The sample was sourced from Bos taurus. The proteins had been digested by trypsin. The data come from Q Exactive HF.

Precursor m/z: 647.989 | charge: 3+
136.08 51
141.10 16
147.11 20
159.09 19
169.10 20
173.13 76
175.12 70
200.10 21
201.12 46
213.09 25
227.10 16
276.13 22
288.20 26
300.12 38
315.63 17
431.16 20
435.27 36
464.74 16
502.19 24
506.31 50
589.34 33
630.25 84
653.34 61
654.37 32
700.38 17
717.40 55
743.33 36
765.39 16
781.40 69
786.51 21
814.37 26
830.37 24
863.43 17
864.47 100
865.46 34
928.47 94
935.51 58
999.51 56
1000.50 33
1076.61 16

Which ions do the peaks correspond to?
175.12 = y1 +R; 288.20 = y2 +L; 435.27 = y3 +F; 506.31 = y4 +A; 653.34 = y5 +M(ox); 781.40 = y6 +Q; 928.47 = y7 +F; 464.74 = y7 2+; 999.51 = y8 +A; 765.39 = y13 2+; 201.12 = b2 +LS; 830.37 = b8; 589.34 = y5-CH4SO; 717.40 = y6-CH4SO; 864.47 = y7-CH4SO; 935.51 = y8-CH4SO; 814.37 = y14-NH3 2+; 173.13 = a2; 200.10 = internal AQ; 213.09 = internal PD; 276.13 = internal FQ; 300.12 = internal SPD; 431.16 = internal PDSM; 502.19 = internal PDSMA; 630.25 = internal PDSMAQ

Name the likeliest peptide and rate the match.
1. LSPDSMAQLAFQM(ox)AFLR, 99%

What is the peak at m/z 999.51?
Identity of m/z 999.51: y8 - the last 8 residues (AFQMAFLR), charge 1+.

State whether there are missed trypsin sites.
No, none.

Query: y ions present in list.
y1, y2, y3, y4, y5, y6, y7, y8 and y13.